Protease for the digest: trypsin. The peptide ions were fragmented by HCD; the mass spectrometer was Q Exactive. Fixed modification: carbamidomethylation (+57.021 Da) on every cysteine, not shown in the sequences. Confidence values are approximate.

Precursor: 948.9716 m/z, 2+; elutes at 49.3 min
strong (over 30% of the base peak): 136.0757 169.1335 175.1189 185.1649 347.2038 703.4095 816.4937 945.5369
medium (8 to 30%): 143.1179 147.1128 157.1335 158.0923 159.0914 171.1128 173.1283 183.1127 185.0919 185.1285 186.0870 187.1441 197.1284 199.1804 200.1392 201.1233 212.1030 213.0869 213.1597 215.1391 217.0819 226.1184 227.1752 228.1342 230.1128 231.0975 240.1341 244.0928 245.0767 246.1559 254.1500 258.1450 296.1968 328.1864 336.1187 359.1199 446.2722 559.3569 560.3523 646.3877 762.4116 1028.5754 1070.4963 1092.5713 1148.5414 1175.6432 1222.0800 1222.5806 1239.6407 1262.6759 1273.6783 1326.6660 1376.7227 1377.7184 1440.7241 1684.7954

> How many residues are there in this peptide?
The peptide is 17 residues long.

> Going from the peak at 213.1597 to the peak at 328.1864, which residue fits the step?
Gap of 115.0267 observed, consistent with residue mass 115.0269 for aspartate (D).

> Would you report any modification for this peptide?
Affirmative: oxidation on M8.

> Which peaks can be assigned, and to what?
175.12: y1; 246.16: y2; 347.20: y3; 446.27: y4; 559.36: y5; 646.39: y6; 703.41: y7; 816.49: y8; 945.54: y9; 1092.57: y10; 1239.64: y11; 1326.67: y12; 1440.72: y13; 1684.80: y15; 213.16: b2; 328.19: b3; 158.09: y1-NH3; 1028.58: y10-CH4SO; 1175.64: y11-CH4SO; 1262.68: y12-CH4SO; 1376.72: y13-CH4SO; 185.16: a2; 143.12: IG-CO internal; 171.11: IG internal; 173.13: SL-CO internal; 183.11: SL-H2O internal; 201.12: SL internal; 217.08: DE-CO internal; 240.13: IGS-H2O internal; 244.09: EN internal; 245.08: DE internal; 258.15: IGS internal; 359.12: DEN internal; 1377.72: y13-CH4SO iso1

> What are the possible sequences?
{"LVDENSFM(ox)EIGSLVTAR": "99%"}

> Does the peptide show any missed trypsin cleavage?
It has none.

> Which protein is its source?
Carboxyl transferase domain protein (ROSINTL182_07990, C7GDI9), residues 34 to 50; the same sequence is also encoded elsewhere (other genes: 1).